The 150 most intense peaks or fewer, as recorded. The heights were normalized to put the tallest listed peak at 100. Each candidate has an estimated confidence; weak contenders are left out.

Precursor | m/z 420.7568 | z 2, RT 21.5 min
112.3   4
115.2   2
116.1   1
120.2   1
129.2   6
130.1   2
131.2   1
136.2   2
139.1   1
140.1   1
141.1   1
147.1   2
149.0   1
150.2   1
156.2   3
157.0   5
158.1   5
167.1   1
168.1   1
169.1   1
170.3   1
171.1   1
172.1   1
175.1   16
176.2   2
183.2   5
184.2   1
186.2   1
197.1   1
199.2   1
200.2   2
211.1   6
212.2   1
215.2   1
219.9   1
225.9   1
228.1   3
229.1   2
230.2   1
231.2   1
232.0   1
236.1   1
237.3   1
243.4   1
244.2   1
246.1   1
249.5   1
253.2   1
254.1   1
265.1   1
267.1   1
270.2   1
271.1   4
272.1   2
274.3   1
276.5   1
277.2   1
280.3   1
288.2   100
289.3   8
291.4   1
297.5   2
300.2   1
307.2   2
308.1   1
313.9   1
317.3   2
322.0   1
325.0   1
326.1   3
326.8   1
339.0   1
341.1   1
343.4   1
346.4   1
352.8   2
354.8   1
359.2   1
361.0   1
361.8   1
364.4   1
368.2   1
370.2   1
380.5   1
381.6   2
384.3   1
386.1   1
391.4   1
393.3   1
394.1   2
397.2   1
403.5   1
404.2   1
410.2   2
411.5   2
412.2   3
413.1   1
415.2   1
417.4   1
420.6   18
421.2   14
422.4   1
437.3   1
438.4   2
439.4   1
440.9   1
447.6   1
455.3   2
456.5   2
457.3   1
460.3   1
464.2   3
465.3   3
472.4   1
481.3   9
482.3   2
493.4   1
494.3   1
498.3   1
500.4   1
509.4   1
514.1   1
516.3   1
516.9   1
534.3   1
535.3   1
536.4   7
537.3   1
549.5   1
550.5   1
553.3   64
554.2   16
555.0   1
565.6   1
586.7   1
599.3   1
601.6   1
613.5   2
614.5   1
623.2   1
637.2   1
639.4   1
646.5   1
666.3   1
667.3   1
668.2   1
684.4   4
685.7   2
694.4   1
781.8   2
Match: RAPLDIR (confident)
PTMs: none; Formula: C36H65N13O10; Calculated monoisotopic mass: 839.4977 Da; Intensity explained: 52%; Bonds covered: 5 of 6; Observed mass: 839.499 Da; Residues the ladder does not order: P3-L4
Fragment ions: 129.2 -> a(1); 175.1 -> y(1); 211.1 -> b(2)-NH3; 228.1 -> b(2); 271.1 -> y(2)-NH3; 288.2 -> y(2); 438.4 -> b(4); 536.4 -> b(5)-NH3; 537.3 -> b(5)-NH3 iso1; 553.3 -> b(5); 554.2 -> b(5) iso1; 684.4 -> y(6)

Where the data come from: Species sampled: Methylorubrum extorquens PA1. Conditions of this sample: strain: PA1; material: bacterial cells. Proteins were subjected to digestion with trypsin. Acquired on Orbitrap Fusion with HCD. Fragment tolerance: 0.5 m/z.